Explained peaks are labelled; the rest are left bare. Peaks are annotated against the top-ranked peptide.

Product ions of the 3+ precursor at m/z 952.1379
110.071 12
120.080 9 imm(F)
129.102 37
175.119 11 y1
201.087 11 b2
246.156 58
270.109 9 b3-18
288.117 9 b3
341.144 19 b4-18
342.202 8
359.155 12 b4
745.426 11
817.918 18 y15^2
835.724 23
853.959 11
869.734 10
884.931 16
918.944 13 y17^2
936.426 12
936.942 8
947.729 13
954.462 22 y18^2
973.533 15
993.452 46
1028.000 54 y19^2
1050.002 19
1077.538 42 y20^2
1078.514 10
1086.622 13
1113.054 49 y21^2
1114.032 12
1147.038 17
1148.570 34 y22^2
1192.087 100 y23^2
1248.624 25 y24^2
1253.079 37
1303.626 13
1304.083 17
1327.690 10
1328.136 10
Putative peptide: AESAISAAVFASDAYISQGQEALARGDR
Estimated confidence: good, 90%
Molecular formula: C121H192N36O44
Precursor mass error: +0.9 ppm
Explained intensity: 50%
Bond coverage: 12 of 27
Organism: Akkermansia muciniphila
Order not fixed by the main ion series: A1-E2, S12-D13, A14-D27

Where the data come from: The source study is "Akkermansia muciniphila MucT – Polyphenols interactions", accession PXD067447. organism=Akkermansia muciniphila ATCC BAA-835. Experimental condition: strain: MucT (ATCC BAA-835); material: cells; medium: basal medium; treatment: vehicle control; time: 21 h. Proteins were digested with trypsin. Instrument: Orbitrap Exploris 480, HCD.